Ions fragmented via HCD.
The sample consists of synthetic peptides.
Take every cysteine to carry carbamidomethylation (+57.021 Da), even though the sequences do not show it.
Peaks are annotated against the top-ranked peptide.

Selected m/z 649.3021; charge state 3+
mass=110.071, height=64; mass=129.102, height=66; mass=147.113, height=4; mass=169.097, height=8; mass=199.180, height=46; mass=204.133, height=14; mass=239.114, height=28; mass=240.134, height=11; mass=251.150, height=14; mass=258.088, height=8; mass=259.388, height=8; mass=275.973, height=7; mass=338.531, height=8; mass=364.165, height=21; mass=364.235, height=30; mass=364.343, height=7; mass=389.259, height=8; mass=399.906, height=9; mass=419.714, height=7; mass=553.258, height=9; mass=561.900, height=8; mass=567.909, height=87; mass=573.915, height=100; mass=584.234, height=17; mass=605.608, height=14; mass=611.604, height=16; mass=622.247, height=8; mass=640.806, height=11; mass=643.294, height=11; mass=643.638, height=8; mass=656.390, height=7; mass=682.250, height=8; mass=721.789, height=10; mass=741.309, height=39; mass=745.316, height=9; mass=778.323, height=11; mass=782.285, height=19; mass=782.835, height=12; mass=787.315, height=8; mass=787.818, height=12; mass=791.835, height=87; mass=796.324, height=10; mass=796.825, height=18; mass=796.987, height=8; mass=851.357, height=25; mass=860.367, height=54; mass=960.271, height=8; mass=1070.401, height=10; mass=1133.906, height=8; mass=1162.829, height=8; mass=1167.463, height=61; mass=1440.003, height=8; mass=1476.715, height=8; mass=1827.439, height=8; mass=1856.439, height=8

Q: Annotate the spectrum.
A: 147.113 is y1 | 204.133 is y2 | 364.165 is y3 | 622.247 is y5 | 782.285 is y6 | 1070.401 is y8 | 1167.463 is y9 | 584.234 is y9^2+ | 741.309 is y12^2+ | 791.835 is y13^2+ | 860.367 is y14^2+ | 573.915 is y14^3+ | 611.604 is y15^3+ | 364.235 is b3 | 129.102 is y1-H2O | 782.835 is y13-H2O^2+ | 851.357 is y14-H2O^2+ | 199.180 is a2 | 643.294 is precursor-H2O^3+ | 643.638 is precursor-NH3^3+ | 239.114 is internal-HT | 251.150 is internal-IH | 110.071 is imm(H)

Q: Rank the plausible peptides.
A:
  IIHTGEKPCKCEECGK, 99%